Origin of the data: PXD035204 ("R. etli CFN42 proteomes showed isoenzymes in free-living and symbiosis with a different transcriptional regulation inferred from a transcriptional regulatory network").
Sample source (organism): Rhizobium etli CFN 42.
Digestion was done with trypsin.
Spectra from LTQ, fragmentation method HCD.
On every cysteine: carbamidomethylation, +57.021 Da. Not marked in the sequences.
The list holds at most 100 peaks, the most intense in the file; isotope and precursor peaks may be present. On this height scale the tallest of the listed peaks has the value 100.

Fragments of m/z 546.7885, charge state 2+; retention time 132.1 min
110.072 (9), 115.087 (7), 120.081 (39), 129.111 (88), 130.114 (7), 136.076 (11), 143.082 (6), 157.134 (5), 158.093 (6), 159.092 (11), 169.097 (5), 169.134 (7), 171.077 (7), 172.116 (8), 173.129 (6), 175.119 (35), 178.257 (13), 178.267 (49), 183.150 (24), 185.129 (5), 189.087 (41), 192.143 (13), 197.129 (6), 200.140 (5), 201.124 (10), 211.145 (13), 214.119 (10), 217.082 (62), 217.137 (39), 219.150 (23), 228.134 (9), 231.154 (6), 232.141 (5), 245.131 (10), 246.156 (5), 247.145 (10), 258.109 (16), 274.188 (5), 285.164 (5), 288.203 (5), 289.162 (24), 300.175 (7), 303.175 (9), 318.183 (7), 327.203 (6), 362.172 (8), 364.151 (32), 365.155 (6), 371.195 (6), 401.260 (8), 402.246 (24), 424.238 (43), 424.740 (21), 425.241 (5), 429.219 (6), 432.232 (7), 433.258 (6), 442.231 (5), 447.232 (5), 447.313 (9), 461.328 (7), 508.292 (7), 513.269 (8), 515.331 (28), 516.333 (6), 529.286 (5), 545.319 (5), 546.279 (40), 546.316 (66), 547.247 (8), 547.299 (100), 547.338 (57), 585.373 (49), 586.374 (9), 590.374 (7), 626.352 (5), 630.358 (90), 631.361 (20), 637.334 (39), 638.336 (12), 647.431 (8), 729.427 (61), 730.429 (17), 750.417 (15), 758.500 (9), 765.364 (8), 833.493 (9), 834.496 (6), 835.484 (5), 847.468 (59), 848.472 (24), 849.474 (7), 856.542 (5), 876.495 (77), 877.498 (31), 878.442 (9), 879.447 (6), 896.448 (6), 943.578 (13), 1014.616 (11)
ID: SEFVDLLGGR (prob. 99%)
Mods: none | Elemental formula: C48H77N13O16 | Calculated mass: 1091.5611 Da | Mass error: +1.2 ppm | Intensity explained: 34% | Bonds covered: 8 of 9 | Protein match: Hypothetical conserved protein (RHE_CH00027, Q2KE76) | Measured neutral mass: 1091.562 Da | Residues the ladder does not order: S1-E2
Peak assignments: 175.119 = y1, 232.141 = y2, 289.162 = y3, 402.246 = y4, 515.331 = y5, 630.358 = y6, 729.427 = y7, 876.495 = y8, 217.082 = b2, 364.151 = b3, 158.093 = y1-NH3, 189.087 = a2, 228.134 = internal LGG, 362.172 = internal FVD, 120.081 = F immonium, 365.155 = b3 M+1, 516.333 = y5 M+1, 631.361 = y6 M+1, 730.429 = y7 M+1, 877.498 = y8 M+1